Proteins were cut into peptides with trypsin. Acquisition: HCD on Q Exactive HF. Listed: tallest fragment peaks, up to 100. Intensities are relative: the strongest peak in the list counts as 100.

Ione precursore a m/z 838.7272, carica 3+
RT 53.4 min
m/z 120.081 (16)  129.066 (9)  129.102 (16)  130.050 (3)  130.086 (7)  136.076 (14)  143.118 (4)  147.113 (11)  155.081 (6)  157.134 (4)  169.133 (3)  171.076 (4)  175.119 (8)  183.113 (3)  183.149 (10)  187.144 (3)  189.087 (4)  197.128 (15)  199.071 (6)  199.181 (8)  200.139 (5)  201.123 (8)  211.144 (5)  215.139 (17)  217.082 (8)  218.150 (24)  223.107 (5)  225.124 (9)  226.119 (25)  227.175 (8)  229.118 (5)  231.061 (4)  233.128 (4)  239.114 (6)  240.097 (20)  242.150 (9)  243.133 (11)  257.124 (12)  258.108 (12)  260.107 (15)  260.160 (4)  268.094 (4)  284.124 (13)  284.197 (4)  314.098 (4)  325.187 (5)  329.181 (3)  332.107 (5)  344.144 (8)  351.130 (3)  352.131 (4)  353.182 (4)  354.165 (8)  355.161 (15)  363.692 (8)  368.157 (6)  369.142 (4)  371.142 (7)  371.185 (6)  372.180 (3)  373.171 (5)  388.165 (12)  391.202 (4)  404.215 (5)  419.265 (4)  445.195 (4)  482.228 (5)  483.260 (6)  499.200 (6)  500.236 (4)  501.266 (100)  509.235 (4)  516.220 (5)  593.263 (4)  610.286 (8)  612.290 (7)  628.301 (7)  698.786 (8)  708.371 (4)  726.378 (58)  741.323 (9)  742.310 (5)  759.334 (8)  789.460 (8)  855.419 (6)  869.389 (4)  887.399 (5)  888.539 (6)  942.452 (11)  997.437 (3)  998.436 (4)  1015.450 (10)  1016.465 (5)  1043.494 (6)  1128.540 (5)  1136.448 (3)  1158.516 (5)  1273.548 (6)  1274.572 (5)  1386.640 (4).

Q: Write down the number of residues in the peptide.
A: Length: 22 residues.

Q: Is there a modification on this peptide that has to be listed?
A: No, none.

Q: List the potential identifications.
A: ELEQQMQQILDDTSEPQPGEAK
Conf.: almost certain, 99%
Other candidates: -

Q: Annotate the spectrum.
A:
mz,ion
129.102,y1-H2O
130.086,y1-NH3
147.113,y1
155.081,PG internal
171.076,TS-H2O internal
189.087,TS internal
199.071,DT-H2O internal
199.181,IL-CO internal
200.139,y2-H2O
201.123,y2-NH3
215.139,a2
217.082,DT internal
218.150,y2
225.124,b2-H2O
226.119,PQ internal
227.175,IL internal
229.118,LD internal
231.061,DD internal
240.097,EQ-H2O internal
242.150,QI internal
243.133,b2
257.124,QQ internal
258.108,EQ internal
260.107,QM internal
284.124,PGE internal
314.098,DDT-H2O internal
329.181,y3-H2O
332.107,DDT internal
344.144,LDD internal
354.165,b3-H2O
355.161,EPQ internal
363.692,y7^2
372.180,b3
388.165,QQM internal
404.215,y4
445.195,LDDT internal
482.228,b4-H2O
483.260,y5-H2O
500.236,b4
501.266,y5
509.235,PQPGE internal
516.220,QQMQ internal
610.286,b5-H2O
612.290,y6-NH3
628.301,b5
708.371,y7-H2O
726.378,y7
741.323,b6-H2O
742.310,b6-NH3
759.334,b6
855.419,y8
869.389,b7-H2O
887.399,b7
942.452,y9
997.437,b8-H2O
998.436,b8-NH3
1015.450,b8
1043.494,y10
1128.540,b9
1158.516,y11
1273.548,y12
1386.640,y13

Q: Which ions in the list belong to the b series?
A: b2, b3, b4, b5, b6, b7, b8 and b9.

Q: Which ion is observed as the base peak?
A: The ion y5 gives the peak at m/z 501.266; it corresponds to the last 5 residues (PGEAK), charge 1+.

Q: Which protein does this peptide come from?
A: Carnitine O-palmitoyltransferase 1, liver isoform (Cpt1a, P97742), residues 358 to 379.

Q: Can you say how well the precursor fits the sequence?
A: The theoretical m/z is 838.7270, which gives an error of +0.2 ppm.